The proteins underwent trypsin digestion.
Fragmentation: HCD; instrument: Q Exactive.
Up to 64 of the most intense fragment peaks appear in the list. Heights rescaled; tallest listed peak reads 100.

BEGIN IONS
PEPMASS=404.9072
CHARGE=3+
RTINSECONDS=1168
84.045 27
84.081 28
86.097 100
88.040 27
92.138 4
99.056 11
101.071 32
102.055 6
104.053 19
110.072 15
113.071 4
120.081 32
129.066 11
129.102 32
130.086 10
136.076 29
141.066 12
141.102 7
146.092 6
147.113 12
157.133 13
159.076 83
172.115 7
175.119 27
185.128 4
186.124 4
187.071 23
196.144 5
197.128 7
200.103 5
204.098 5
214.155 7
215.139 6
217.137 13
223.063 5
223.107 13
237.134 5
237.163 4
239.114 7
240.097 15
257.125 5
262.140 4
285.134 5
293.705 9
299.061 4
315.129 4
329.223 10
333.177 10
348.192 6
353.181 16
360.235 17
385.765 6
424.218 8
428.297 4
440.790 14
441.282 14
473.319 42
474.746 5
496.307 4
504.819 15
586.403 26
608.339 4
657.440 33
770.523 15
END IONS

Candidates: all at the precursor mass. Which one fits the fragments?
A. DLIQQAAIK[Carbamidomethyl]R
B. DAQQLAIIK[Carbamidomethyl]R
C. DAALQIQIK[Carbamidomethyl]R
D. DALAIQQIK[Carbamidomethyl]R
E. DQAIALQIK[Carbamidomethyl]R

The answer is B. A count of matched b and y ions gives 4 for A, 12 for B, 5 for C, 5 for D and 5 for E.

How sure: high, 90%
Peak labels: 175.119: y1; 360.235: y2; 473.319: y3; 237.163: y3^2; 586.403: y4; 293.705: y4^2; 657.440: y5; 329.223: y5^2; 770.523: y6; 385.765: y6^2; 187.071: b2; 315.129: b3; 441.282: y7-17^2; 88.040: a1; 159.076: a2; 157.133: int. LA-28; 185.128: int. LA; 200.103: int. AQ; 257.125: int. QQ; 84.045: imm Q-17; 86.097: imm L/I; 101.071: imm Q